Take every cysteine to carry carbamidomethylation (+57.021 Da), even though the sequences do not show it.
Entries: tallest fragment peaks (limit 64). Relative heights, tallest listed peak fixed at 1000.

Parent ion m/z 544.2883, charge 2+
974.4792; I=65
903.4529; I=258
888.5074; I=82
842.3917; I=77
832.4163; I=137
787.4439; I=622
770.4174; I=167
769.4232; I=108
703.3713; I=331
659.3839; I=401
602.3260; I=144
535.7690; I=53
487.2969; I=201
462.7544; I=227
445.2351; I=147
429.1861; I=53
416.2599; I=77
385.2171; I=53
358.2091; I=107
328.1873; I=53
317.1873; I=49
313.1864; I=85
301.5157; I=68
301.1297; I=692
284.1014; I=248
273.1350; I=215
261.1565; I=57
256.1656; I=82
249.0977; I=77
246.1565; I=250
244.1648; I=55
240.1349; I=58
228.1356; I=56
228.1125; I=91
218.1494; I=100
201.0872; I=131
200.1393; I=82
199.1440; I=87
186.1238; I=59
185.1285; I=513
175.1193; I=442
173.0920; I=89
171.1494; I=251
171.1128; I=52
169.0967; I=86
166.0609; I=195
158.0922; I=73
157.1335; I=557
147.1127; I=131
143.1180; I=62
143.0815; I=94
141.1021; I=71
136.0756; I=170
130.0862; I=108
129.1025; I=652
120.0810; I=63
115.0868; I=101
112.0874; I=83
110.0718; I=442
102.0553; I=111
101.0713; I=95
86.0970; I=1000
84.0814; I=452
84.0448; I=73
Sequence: LAAETDAVAAR
Probability correct: 0.90
Close rivals: none
Modifications: none | Intensity explained: 38% | Bonds covered: 9 of 10 | Precursor neutral mass: 1086.562 Da
Matched peaks:
974.4792; I=65 y10
903.4529; I=258 y9
888.5074; I=82 unknown
842.3917; I=77 unknown
832.4163; I=137 y8
787.4439; I=622 unknown
770.4174; I=167 unknown
769.4232; I=108 unknown
703.3713; I=331 y7
659.3839; I=401 unknown
602.3260; I=144 y6
535.7690; I=53 unknown
487.2969; I=201 y5
462.7544; I=227 unknown
445.2351; I=147 unknown
429.1861; I=53 unknown
416.2599; I=77 y4
385.2171; I=53 unknown
358.2091; I=107 unknown
328.1873; I=53 unknown
317.1873; I=49 unknown
313.1864; I=85 int AVAA
301.5157; I=68 unknown
301.1297; I=692 unknown
284.1014; I=248 unknown
273.1350; I=215 unknown
261.1565; I=57 unknown
256.1656; I=82 b3
249.0977; I=77 unknown
246.1565; I=250 y2
244.1648; I=55 unknown
240.1349; I=58 unknown
228.1356; I=56 unknown
228.1125; I=91 unknown
218.1494; I=100 unknown
201.0872; I=131 unknown
200.1393; I=82 unknown
199.1440; I=87 unknown
186.1238; I=59 unknown
185.1285; I=513 b2
175.1193; I=442 y1
173.0920; I=89 unknown
171.1494; I=251 unknown
171.1128; I=52 unknown
169.0967; I=86 unknown
166.0609; I=195 unknown
158.0922; I=73 y1-NH3
157.1335; I=557 a2
147.1127; I=131 unknown
143.1180; I=62 unknown
143.0815; I=94 unknown
141.1021; I=71 unknown
136.0756; I=170 unknown
130.0862; I=108 unknown
129.1025; I=652 unknown
120.0810; I=63 unknown
115.0868; I=101 unknown
112.0874; I=83 R-NH3 immonium
110.0718; I=442 unknown
102.0553; I=111 E immonium
101.0713; I=95 unknown
86.0970; I=1000 L/I immonium
84.0814; I=452 unknown
84.0448; I=73 E-H2O immonium

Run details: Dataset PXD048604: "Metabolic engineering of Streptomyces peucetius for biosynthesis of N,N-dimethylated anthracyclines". This sample is of Streptomyces peucetius subsp. caesius origin. The enzyme used for digestion was trypsin. Recorded with HCD fragmentation (instrument: Q Exactive HF).